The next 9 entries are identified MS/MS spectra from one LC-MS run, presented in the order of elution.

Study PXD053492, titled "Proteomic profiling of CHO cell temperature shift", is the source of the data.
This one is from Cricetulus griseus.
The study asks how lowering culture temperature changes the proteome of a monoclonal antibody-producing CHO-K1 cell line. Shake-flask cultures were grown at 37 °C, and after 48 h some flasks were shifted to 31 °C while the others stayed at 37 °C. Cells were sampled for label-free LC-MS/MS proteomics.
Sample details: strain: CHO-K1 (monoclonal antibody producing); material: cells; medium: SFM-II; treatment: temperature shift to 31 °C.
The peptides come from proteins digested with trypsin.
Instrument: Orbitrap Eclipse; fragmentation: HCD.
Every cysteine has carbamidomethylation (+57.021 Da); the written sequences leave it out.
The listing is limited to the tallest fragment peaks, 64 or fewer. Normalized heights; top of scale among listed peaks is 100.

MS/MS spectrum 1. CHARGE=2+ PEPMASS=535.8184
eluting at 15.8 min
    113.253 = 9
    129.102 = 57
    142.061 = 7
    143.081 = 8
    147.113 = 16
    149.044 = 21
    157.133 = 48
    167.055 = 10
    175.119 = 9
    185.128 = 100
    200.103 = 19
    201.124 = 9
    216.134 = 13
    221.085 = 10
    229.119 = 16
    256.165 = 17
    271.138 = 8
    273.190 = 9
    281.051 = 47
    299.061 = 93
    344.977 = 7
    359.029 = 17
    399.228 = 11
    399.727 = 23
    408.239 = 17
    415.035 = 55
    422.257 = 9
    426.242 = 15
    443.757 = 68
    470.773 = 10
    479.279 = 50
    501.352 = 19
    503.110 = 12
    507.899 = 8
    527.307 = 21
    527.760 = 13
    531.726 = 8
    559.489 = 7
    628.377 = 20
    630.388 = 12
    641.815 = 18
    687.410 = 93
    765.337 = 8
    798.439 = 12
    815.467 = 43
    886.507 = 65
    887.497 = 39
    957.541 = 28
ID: IAAQGEVVRK (99%)
Residues the ladder does not order: V7-R9
Peak identities:
mz,ion
185.128,b2
687.410,y6
443.757,y8++
886.507,y8
129.102,y1-H2O
479.279,y9++
157.133,a2
815.467,y7
957.541,y9
399.727,y7-NH3++
527.307,precursor-NH3++
200.103,internal-AQ
501.352,y4
256.165,b3
408.239,y7++
229.119,internal-EV
147.113,y1
798.439,y7-NH3
630.388,y5
399.228,y7-H2O++
201.124,internal-EV-CO
271.138,internal-AAQ
143.081,internal-AA

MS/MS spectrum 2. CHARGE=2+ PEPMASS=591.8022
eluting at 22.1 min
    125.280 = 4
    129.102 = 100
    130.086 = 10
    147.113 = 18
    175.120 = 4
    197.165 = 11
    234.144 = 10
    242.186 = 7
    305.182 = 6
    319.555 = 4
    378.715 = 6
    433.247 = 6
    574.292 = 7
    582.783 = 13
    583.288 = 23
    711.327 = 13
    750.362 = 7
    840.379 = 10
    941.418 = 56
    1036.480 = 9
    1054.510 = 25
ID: KLTEYDQASK (99%)
Residues the ladder does not order: Y5-D6
Peak identities:
mz,ion
129.102,y1-H2O
941.418,y8
1054.510,y9
583.288,precursor-NH3++
147.113,y1
711.327,y6
840.379,y7
234.144,y2
130.086,y1-NH3
1036.480,b9
750.362,b6
242.186,b2
305.182,y3
433.247,y4

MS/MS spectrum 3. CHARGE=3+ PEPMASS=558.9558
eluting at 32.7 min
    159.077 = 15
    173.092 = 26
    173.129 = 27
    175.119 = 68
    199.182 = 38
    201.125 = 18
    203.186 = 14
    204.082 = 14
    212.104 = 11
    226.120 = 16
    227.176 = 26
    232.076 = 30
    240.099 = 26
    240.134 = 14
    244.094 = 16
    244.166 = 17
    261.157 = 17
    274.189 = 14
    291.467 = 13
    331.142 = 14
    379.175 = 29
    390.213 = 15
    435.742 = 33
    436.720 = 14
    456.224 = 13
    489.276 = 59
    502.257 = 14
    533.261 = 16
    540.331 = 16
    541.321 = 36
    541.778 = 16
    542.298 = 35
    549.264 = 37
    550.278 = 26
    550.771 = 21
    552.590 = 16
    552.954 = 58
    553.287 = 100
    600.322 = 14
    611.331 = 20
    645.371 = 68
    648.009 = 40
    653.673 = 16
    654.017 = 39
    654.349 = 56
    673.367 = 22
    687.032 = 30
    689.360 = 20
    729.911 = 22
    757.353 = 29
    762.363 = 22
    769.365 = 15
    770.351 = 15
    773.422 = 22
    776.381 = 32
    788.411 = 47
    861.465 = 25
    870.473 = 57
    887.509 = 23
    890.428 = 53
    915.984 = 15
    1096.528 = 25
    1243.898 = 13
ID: QQEQKYPQGVVSQR (90%)
Residues the ladder does not order: Q1-Y6, G9-V10, S12-Q13
Peak identities:
mz,ion
553.287,precursor-NH3+++
175.119,y1
645.371,y6
489.276,y4
552.954,precursor-H2O+++
870.473,y8
549.264,internal-EQKY
435.742,y8++
240.099,b2-NH3
773.422,y7
390.213,y3

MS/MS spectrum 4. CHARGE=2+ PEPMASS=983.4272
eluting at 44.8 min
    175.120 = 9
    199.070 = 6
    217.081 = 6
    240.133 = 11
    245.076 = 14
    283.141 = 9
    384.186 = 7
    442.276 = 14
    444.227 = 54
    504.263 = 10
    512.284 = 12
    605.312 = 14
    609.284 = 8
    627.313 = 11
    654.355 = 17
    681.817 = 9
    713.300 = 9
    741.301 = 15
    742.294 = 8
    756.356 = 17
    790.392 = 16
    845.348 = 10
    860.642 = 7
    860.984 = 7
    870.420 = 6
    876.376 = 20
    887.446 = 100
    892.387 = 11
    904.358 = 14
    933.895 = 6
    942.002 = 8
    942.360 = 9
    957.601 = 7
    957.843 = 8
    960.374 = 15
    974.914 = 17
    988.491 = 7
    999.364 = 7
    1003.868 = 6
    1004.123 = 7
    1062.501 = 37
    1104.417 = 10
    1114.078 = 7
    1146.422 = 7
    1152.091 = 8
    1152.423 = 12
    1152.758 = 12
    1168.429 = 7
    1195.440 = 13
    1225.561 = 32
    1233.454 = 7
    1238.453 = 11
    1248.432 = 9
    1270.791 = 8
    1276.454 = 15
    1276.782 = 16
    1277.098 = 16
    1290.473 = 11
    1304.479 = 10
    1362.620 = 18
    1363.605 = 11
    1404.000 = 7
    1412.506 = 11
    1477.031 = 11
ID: VDCTQHYGLCSENQVR (90%)
Residues the ladder does not order: C3-Q5, G8-L9, C10-V15
Peak identities:
mz,ion
1062.501,y9
1225.561,y10
876.376,y14++
1362.620,y11
974.914,precursor-NH3++
741.301,b6
904.358,b7
627.313,y5-H2O
892.387,y7
1304.479,b11-NH3
175.120,y1
681.817,y11++
713.300,a6
933.895,y15++

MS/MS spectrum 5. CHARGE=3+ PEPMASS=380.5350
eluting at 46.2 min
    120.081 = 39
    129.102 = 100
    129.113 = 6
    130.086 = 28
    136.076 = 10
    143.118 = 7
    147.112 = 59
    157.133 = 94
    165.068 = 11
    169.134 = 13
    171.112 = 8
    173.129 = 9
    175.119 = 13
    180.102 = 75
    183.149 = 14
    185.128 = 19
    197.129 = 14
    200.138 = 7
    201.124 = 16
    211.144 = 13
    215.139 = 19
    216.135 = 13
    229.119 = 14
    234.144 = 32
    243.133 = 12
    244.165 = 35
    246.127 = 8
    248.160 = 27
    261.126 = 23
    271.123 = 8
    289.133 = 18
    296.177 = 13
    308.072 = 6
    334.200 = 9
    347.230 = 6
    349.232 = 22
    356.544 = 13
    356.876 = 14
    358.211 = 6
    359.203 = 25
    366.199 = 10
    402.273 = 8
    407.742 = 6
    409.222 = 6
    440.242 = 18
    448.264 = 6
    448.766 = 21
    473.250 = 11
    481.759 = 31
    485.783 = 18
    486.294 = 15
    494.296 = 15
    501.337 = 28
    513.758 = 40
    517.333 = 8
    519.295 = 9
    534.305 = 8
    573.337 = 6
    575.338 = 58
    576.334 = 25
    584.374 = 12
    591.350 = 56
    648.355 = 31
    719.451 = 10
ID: LM[Oxidation]CKPIFSK (98%)
Residues the ladder does not order: C3-K4, I6-F7
Peak identities:
mz,ion
129.102,y1-H2O
147.112,y1
591.350,y5
513.758,y8++
120.081,F immonium
234.144,y2
481.759,y8-CH4SO++
130.086,y1-NH3
359.203,precursor-CH4SO+++
261.126,b2
440.242,y7++
494.296,y4
197.129,b2-CH4SO
216.135,y2-H2O
296.177,y5++
358.211,internal-PIF
573.337,y5-H2O

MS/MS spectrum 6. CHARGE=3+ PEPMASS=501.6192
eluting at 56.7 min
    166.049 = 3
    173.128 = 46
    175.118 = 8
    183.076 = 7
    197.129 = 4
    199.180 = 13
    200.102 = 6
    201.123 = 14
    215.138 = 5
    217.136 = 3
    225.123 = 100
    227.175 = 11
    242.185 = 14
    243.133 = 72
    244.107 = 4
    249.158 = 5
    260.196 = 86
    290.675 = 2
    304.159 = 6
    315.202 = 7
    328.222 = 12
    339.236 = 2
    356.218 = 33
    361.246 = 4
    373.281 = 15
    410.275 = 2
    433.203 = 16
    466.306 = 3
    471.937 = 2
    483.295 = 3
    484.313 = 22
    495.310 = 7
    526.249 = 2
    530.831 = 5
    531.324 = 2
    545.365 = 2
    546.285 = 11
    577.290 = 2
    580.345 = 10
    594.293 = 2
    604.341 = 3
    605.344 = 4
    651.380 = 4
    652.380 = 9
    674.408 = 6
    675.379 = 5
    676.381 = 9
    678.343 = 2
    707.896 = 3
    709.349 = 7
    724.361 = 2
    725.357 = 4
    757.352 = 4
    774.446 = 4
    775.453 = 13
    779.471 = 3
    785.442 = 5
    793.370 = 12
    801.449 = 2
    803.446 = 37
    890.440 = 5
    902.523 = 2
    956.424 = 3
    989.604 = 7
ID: AQGWAPLKAPPAPAK (90%)
From protein: Copine-1 (LOC100756430, A0A9J7H1G1); Taxon: Cricetulus griseus; Residues the ladder does not order: A1-Q2, G3-W4, P6-L7, P11-A12, P13-K15
Peak identities:
mz,ion
201.123,y2-NH3
580.345,y6
652.380,y13++
315.202,y3
495.310,y10++
989.604,y10
183.076,b2-NH3
200.102,b2
530.831,y11++
651.380,y7
707.896,y14-NH3++
779.471,y8
483.295,y5
290.675,y6++
Apparently also in the isolation window: KLYGDTDYLEER [z=3] - y1 175.118, b2 242.185, y2 304.159, y3 433.203, y4 546.285, b6 678.343, y5 709.349, b7 793.370

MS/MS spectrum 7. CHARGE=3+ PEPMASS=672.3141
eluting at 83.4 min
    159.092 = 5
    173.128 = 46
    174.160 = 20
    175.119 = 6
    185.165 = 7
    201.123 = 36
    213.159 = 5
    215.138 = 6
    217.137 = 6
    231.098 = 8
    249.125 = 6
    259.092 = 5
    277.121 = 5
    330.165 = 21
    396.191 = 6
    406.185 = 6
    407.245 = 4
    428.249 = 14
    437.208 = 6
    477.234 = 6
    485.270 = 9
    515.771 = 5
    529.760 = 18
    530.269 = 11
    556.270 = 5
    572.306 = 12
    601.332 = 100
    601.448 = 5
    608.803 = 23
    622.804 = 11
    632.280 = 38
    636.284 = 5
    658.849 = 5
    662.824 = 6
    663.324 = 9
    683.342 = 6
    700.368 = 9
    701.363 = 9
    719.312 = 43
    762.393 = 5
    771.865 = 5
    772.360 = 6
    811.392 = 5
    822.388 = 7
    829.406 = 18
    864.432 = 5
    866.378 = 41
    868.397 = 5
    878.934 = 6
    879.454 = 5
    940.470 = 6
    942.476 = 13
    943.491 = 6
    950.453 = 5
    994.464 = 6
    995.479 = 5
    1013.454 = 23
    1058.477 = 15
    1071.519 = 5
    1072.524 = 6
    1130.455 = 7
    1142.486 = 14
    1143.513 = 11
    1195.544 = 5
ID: EELTAYLHPEEFPHM[Oxidation]R (90%)
Residues the ladder does not order: A5-L7, P9-F12, P13-M15
Peak identities:
mz,ion
1058.477,y8
231.098,a2
822.388,y13++
175.119,y1
878.934,y14++
1195.544,y9
259.092,b2
771.865,y12++
556.270,y4

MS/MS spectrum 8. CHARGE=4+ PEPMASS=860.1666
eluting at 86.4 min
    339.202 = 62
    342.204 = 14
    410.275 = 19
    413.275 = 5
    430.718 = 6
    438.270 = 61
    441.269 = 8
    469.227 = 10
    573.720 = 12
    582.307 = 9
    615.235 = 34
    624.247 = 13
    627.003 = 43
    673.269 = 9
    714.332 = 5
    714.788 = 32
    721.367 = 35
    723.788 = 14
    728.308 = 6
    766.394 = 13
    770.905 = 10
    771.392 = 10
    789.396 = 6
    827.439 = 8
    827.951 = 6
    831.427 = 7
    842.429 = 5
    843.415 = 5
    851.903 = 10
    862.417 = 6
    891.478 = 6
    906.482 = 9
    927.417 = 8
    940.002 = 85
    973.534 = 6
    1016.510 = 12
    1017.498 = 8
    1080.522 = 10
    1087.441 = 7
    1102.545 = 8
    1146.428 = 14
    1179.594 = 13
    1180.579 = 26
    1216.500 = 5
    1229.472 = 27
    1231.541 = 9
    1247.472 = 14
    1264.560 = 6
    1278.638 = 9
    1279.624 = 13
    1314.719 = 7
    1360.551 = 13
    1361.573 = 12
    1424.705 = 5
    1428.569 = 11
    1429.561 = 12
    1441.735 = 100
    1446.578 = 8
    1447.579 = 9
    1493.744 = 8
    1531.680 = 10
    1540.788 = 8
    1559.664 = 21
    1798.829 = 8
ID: AQPERTDECEETIPQLVPIEEIPNKENMK (90%)
From protein: Ribosomal L1 domain-containing protein 1 (Rsl1d1, G3GWL7); Taxon: Cricetulus griseus; Residues the ladder does not order: A1-R5, T6-E8, P18-E20, E21-I22, P23-K29
Peak identities:
mz,ion
1441.735,y12
940.002,y16++
339.202,internal-IPQ
438.270,internal-PQLV
627.003,y16+++
721.367,y12++
714.788,b12-H2O++
1559.664,b13
723.788,b12++
1429.561,b12-NH3
1428.569,b12-H2O
770.905,y13++
469.227,internal-PIEE
582.307,b5
1447.579,b12 M+1
673.269,b11++
1446.578,b12
1102.545,y9
927.417,b8
827.439,y14++
1540.788,y13
1087.441,b9
891.478,y15++
430.718,y7++
1216.500,b10
842.429,y7-H2O
1424.705,y12-NH3

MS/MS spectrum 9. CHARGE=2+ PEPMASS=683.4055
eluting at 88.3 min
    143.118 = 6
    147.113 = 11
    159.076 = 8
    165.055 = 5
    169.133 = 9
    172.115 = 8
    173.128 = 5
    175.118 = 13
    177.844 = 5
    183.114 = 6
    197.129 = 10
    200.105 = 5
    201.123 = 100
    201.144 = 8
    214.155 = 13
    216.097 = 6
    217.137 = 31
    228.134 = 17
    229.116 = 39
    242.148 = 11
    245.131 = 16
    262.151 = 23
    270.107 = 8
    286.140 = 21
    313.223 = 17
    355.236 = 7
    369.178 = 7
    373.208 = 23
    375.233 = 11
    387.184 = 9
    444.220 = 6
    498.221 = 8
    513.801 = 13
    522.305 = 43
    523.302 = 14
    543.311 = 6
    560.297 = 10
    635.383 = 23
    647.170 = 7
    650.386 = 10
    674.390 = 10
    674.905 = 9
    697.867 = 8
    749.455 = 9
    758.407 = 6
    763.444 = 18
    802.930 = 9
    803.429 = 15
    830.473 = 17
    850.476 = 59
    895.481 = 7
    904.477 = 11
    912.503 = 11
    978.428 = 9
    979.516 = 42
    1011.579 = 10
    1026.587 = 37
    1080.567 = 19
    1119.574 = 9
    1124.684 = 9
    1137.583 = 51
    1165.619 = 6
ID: QLLVQQLGLPEK (90%)
Residues the ladder does not order: Q1-L2, Q5-L7, G8-L9, P10-E11
Peak identities:
mz,ion
373.208,y3
214.155,a2
242.148,b2
147.113,y1
912.503,y8
1011.579,y9
674.390,precursor-H2O++
1124.684,y10
674.905,precursor-NH3++
355.236,b3
895.481,y8-NH3
543.311,y5
Apparently also in the isolation window: DLGTESQIFISR [z=2] - y1 175.118, b2 229.116, y2 262.151, b3 286.140, y3 375.233, b4 387.184, y4 522.305, y5 635.383, y6 763.444, y7 850.476, y8 979.516, y9 1080.567, y10 1137.583